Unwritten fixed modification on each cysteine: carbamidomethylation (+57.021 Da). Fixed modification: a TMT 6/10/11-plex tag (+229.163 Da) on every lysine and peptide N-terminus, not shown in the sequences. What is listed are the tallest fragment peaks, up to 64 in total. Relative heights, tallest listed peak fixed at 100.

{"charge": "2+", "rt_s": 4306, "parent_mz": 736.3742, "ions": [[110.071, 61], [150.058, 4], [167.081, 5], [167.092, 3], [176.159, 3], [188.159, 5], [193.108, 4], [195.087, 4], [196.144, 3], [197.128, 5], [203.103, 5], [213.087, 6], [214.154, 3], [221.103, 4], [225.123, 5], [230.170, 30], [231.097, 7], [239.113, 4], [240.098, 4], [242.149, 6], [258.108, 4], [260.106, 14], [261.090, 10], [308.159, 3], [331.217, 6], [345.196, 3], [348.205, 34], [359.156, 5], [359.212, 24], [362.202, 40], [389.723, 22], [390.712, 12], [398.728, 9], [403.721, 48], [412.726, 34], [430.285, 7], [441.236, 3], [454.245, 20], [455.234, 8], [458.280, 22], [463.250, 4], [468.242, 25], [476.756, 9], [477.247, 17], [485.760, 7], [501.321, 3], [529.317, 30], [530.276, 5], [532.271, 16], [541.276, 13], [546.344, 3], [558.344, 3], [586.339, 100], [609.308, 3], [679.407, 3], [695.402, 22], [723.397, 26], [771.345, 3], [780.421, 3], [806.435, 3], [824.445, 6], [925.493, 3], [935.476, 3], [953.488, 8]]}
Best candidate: EVAGHTEQLQM - very strong
Modified residues: only the fixed ones; Molecular formula: C59[13C]4H103N16[15N]O21S; Matched intensity: 78%; Backbone bonds with an ion: 9 of 10; From protein: Keratin, type I cytoskeletal 19 (KRT19, P08727); Taxon: Homo sapiens; Residues the ladder does not order: L9-Q10
Peak identities:
150.058 → y1
359.212 → b1
458.280 → b2
529.317 → b3
586.339 → b4
723.397 → b5
362.202 → b5++
824.445 → b6
412.726 → b6++
953.488 → b7
477.247 → b7++
541.276 → b8++
260.106 → y2-H2O
261.090 → y2-NH3
806.435 → b6-H2O
403.721 → b6-H2O++
935.476 → b7-H2O
468.242 → b7-H2O++
532.271 → b8-H2O++
331.217 → a1
430.285 → a2
501.321 → a3
558.344 → a4
695.402 → a5
925.493 → a7
167.092 → internal GH-CO
195.087 → internal GH
203.103 → internal TE-CO
213.087 → internal TE-H2O
214.154 → internal QL-CO
221.103 → internal HT-H2O
231.097 → internal TE
239.113 → internal HT
240.098 → internal EQ-H2O
242.149 → internal QL
258.108 → internal EQ
359.156 → internal TEQ
110.071 → imm H
230.170 → tag ion

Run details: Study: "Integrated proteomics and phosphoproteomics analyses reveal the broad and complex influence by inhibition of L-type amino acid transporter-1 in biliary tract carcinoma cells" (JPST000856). The sample material stems from Homo sapiens. Conditions of this sample: strain: KKU-213; material: biliary tract cancer cells; extract: whole proteome. Proteolytic enzyme: trypsin. Measured on Q Exactive.